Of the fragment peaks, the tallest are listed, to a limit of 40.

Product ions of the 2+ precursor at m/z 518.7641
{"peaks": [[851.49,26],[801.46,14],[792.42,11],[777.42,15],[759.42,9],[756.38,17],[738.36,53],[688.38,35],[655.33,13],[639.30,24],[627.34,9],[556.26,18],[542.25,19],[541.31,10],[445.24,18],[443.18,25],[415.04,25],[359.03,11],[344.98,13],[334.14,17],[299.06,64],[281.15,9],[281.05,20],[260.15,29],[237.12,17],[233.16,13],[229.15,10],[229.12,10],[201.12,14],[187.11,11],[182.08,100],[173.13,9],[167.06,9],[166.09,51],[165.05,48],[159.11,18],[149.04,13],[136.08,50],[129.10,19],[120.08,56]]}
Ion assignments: [(136.08, "imm(Y)"), (182.08, "y1"), (281.15, "y2"), (443.18, "internal PTDE"), (542.25, "b5"), (556.26, "internal PTDEI"), (627.34, "a6"), (655.33, "b6"), (738.36, "b7-18"), (756.38, "b7")]
Top candidate: VPTDEITVY
Confidence: very strong
Precursor error: +1.2 ppm; Share of listed intensity explained: 33%; Bond coverage: 4 of 8; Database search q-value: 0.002; Organism: Homo sapiens; Order taken from the database: V1-E5

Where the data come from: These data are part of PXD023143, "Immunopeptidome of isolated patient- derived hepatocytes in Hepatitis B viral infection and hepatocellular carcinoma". Source organism: Homo sapiens. Sample conditions: extract: HLA-I bound peptides (immunoprecipitation). No protease step here; the peptides were measured undigested. Fragmentation by HCD; spectra measured on Orbitrap Fusion Lumos.